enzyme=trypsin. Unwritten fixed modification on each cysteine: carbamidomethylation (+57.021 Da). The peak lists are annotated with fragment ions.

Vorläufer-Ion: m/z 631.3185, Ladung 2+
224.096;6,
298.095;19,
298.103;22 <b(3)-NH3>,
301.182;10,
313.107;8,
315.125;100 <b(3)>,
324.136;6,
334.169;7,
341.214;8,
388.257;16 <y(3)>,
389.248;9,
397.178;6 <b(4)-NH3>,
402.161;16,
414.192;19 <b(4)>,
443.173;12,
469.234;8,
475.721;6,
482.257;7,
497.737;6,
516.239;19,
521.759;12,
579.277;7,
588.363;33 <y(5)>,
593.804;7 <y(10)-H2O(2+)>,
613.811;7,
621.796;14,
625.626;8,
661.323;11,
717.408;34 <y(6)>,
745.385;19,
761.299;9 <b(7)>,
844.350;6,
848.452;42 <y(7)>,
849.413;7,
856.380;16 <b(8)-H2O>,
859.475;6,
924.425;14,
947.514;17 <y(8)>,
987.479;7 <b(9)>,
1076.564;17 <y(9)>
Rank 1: GQEVMESILKQ
Probability: 0.99
Modifications: none
Monoisotopic mass: 1260.6384 Da
Bonds covered: 8 of 10
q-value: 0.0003
Specificity: one end was not made by the enzyme
Stretches of unproven order: G1-Q2, K10-Q11